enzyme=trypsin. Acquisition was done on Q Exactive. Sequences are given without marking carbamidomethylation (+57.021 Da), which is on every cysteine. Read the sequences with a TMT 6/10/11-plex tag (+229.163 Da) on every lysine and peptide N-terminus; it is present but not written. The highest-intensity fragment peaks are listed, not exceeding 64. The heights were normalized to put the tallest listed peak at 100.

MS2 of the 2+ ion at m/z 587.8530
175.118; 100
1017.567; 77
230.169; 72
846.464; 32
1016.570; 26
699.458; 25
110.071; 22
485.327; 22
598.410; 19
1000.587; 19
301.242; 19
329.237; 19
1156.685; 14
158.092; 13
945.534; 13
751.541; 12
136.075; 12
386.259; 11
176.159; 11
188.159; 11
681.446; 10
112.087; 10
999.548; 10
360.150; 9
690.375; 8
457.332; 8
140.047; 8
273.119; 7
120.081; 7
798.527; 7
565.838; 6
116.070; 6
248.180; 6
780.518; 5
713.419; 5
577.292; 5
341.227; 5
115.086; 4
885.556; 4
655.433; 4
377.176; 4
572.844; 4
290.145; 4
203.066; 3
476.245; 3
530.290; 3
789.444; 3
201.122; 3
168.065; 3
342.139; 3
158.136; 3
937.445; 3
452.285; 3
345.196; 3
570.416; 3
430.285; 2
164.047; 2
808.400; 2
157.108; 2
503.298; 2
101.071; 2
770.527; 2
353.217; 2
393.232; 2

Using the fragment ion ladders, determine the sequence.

The precursor at m/z 587.8530, charge 2+, has a neutral mass of 1173.691 Da.

y fragments, read from the C-terminus, starting with one water and one proton (19.018):
y1 175.118: +156.100 = R
y2 290.145: +115.027 = D
y3 377.176: +87.031 = S
y4 476.245: +99.069 = V
y5 577.292: +101.047 = T
y6 690.375: +113.083 = L/I
y7 789.444: +99.069 = V
y8 846.464: +57.020 = G
How far from the last y ion to MH+? 328.23 = V with the terminal +229.16

b series, N-terminal end first, starting from the mass of a proton (1.007):
b1 329.237: +328.230 = V with the terminal +229.16
b2 386.259: +57.022 = G
b3 485.327: +99.068 = V
b4 598.410: +113.083 = L/I
b5 699.458: +101.048 = T
b6 798.527: +99.069 = V
b7 885.556: +87.029 = S
b8 1000.587: +115.031 = D
Gap between the last b ion and the whole peptide (MH+, less water): 156.10 = R

The matching sequence is VGVLTVSDR, which has a calculated mass of 1173.692 Da. Note that the steps do not separate L from I.

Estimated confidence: very high, 99%
Peak identities:
  175.118 y1
  290.145 y2
  377.176 y3
  476.245 y4
  577.292 y5
  690.375 y6
  789.444 y7
  846.464 y8
  329.237 b1
  386.259 b2
  485.327 b3
  598.410 b4
  699.458 b5
  798.527 b6
  885.556 b7
  1000.587 b8
  157.108 y1-H2O
  158.092 y1-NH3
  273.119 y2-NH3
  360.150 y3-NH3
  681.446 b5-H2O
  780.518 b6-H2O
  301.242 a1
  457.332 a3
  570.416 a4
  770.527 a6
  201.122 internal-TV
  203.066 internal-SD
  112.087 imm(R-NH3)
  230.169 cleaved tag